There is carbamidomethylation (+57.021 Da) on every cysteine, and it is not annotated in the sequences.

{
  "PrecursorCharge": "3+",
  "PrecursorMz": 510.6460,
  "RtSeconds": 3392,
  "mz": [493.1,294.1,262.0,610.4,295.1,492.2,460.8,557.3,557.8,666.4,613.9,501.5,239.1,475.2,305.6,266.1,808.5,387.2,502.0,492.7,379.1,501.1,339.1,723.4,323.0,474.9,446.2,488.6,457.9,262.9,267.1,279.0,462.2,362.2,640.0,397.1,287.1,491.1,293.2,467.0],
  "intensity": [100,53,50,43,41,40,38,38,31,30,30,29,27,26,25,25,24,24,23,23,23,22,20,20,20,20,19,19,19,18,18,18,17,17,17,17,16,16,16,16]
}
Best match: MAPVLPVVLPLQPR (prob. 60%)
Peak annotations: y(5) at 610.4 | y(6) +L at 723.4 | y(6)^2+ at 362.2 | b(9)^2+ at 460.8

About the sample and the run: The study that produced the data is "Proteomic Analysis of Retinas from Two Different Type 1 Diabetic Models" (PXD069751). The sample is from Mus musculus. Sample conditions: material: retina. Digestion: trypsin. Spectra were acquired by CID fragmentation; the instrument was Orbitrap Eclipse. MS2 resolution: low (0.5 m/z tolerance).